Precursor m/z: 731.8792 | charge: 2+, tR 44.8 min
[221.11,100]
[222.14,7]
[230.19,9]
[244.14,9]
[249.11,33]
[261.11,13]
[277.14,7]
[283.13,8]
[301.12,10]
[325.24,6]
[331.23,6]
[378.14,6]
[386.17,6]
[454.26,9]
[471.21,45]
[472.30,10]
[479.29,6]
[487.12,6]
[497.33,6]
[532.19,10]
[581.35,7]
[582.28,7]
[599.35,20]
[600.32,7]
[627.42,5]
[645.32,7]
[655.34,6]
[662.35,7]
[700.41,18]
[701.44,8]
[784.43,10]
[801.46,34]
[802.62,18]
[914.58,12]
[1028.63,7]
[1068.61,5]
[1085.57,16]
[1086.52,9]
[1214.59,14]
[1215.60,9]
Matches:
1. TFEGNLTTKPINGA (very high)
Formula: C64H103N17O22
Calculated monoisotopic mass: 1461.7464 Da
Precursor error: -1.7 ppm
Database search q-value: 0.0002
Neutral mass: 1461.744 Da
Cleavage: one end was not made by the enzyme
Residues the ladder does not order: T1-F2, P10-I11, N12-A14
What each peak is: {"a2": 221.11, "y3-NH3": 244.14, "b2": 249.11, "y3": 261.11, "b3": 378.14, "y5-NH3": 454.26, "y5": 471.21, "y5 M+1": 472.30, "b5-NH3": 532.19, "y6-H2O": 581.35, "y6": 599.35, "y6 M+1": 600.32, "b6-NH3": 645.32, "b6": 662.35, "y7": 700.41, "y7 M+1": 701.44, "y8-NH3": 784.43, "y8": 801.46, "y8 M+1": 802.62, "y9": 914.58, "y10": 1028.63, "y11-NH3": 1068.61, "y11": 1085.57, "y11 M+1": 1086.52, "y12": 1214.59, "y12 M+1": 1215.60}

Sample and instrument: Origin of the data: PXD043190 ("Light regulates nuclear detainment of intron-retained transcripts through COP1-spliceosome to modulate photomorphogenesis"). In terms of species, the sample is from Arabidopsis thaliana. Recorded for this sample: genotype: DCS6 overexpression (YFP tag); treatment: immunoprecipitation bait DCS6 (YFP tag). The enzyme used for digestion was trypsin. Acquired on Orbitrap Fusion with HCD. Fragment masses are of low resolution, good to about 0.5 m/z.